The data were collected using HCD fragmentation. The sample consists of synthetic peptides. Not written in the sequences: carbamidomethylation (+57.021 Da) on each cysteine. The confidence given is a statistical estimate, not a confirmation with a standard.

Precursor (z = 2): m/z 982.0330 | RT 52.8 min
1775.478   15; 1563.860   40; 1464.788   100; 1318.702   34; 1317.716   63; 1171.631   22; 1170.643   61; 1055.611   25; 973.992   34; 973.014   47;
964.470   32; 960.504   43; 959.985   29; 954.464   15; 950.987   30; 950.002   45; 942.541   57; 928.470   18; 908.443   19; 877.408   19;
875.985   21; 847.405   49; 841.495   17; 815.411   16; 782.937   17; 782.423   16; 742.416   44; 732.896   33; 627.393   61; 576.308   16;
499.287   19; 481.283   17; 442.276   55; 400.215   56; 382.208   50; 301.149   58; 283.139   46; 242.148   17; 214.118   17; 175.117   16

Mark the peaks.
175.117 [y1 +R] | 442.276 [y4 +PLG] | 627.393 [y6 +GK] | 742.416 [y7 +D] | 841.495 [y8 +V] | 942.541 [y9 +T] | 1055.611 [y10 +I] | 1170.643 [y11 +D] | 1317.716 [y12 +F] | 1464.788 [y13 +F] | 732.896 [y13²⁺] | 1563.860 [y14 +V] | 782.423 [y14²⁺] | 214.118 [b2 +VN] | 301.149 [b3 +S] | 400.215 [b4 +V] | 499.287 [b5 +V] | 908.443 [b8 +FFD] | 283.139 [b3-H2O] | 382.208 [b4-H2O] | 481.283 [b5-H2O] | 973.014 [p-H2O²⁺]

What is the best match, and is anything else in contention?
VNSVVFFDITVDGKPLGR
Confidence: 99%

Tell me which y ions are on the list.
y1, y4, y6, y7, y8, y9, y10, y11, y12, y13 and y14.

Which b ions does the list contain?
b2, b3, b4, b5 and b8.